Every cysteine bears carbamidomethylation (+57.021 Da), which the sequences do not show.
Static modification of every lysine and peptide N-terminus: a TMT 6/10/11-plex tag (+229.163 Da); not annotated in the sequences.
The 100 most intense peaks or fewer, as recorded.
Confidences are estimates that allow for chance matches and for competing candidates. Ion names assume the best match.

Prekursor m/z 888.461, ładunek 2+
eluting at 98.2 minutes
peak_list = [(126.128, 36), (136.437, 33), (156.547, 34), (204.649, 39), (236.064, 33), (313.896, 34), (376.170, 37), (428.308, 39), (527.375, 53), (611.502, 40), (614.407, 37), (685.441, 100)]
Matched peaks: 126.128 tag reporter, 376.170 internal PMF, 428.308 b2, 527.375 b3, 614.407 b4, 685.441 b5
Peptide call: VVVSAPSPDAPMFVM
Confidence in the match: favoured, 80%
Measured neutral mass: 1774.907 Da

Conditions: Sample source (organism): Danio rerio. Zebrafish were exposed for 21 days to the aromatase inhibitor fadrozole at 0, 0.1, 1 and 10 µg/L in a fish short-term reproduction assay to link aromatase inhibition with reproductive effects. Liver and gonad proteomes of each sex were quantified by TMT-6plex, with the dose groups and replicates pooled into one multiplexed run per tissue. Sample conditions: material: testis; time: 21 days exposure. enzyme=trypsin. Instrument of acquisition: Q Exactive.